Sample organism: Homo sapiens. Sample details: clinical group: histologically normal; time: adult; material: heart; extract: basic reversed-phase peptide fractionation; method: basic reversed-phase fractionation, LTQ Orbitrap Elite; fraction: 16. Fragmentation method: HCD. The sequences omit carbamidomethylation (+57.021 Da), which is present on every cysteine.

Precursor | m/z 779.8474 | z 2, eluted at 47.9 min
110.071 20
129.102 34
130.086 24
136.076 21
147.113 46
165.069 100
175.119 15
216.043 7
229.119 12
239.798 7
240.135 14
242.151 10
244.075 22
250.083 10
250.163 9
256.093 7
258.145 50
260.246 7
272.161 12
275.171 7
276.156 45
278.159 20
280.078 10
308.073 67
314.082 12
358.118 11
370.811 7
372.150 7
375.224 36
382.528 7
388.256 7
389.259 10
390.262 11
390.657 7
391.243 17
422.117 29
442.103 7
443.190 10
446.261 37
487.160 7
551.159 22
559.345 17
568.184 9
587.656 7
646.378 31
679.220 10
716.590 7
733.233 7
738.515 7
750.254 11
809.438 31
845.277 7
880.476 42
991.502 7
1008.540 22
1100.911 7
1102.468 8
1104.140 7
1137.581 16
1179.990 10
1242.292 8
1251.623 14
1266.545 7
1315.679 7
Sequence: M(ox)CNEQAYSLAVEK - 99%
Molecular formula: C64H103N17O24S2; Calculated monoisotopic mass: 1557.6803 Da; Explained intensity: 64%; Source protein: NADH dehydrogenase [ubiquinone] iron-sulfur protein 2, mitochondrial (NDUFS2, O75306); Taxon: Homo sapiens; Neutral mass: 1557.680 Da; Order taken from the database: M1-C2
Interpreted peaks: 147.113 y1, 276.156 y2, 375.224 y3, 446.261 y4, 559.345 y5, 646.378 y6, 809.438 y7, 880.476 y8, 1008.540 y9, 1137.581 y10, 1251.623 y11, 308.073 b2, 422.117 b3, 551.159 b4, 679.220 b5, 750.254 b6, 129.102 y1-H2O, 130.086 y1-NH3, 258.145 y2-H2O, 991.502 y9-NH3, 244.075 b2-CH4SO, 358.118 b3-CH4SO, 487.160 b4-CH4SO, 733.233 b6-NH3, 280.078 a2, 229.119 internal VE, 272.161 internal SLA, 372.150 internal NEQ, 443.190 internal NEQA, 136.076 immonium Y